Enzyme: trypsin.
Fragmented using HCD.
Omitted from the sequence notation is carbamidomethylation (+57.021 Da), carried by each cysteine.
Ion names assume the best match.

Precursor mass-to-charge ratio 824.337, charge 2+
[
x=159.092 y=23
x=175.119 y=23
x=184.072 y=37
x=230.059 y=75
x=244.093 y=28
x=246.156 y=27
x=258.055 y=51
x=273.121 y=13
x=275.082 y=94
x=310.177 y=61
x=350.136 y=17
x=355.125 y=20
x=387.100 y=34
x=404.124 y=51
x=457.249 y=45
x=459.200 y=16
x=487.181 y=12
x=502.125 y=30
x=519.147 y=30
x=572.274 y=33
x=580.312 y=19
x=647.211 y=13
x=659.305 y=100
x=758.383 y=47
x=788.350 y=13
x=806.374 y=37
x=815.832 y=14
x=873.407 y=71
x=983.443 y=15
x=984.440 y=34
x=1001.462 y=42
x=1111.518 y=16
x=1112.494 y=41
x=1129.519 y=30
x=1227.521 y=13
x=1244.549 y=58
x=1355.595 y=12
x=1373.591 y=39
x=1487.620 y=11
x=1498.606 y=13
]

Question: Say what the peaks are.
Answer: 310.177 y2, 457.249 y3, 572.274 y4, 659.305 y5, 873.407 y7, 1001.462 y8, 1129.519 y9, 1244.549 y10, 1373.591 y11, 275.082 b2, 404.124 b3, 519.147 b4, 647.211 b5, 983.443 y8-H2O, 984.440 y8-NH3, 1111.518 y9-H2O, 1112.494 y9-NH3, 1227.521 y10-NH3, 258.055 b2-NH3, 387.100 b3-NH3, 502.125 b4-NH3, 244.093 int NE, 350.136 int SDF, 487.181 int NEDQ

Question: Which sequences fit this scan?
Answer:
* CNEDQQDVSDFYK | secure, 99%

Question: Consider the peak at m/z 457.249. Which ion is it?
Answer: It is y3 at m/z 457.249: the last 3 residues (FYK), charge 1+.

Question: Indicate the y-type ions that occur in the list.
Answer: y2, y3, y4, y5, y7, y8, y9, y10 and y11.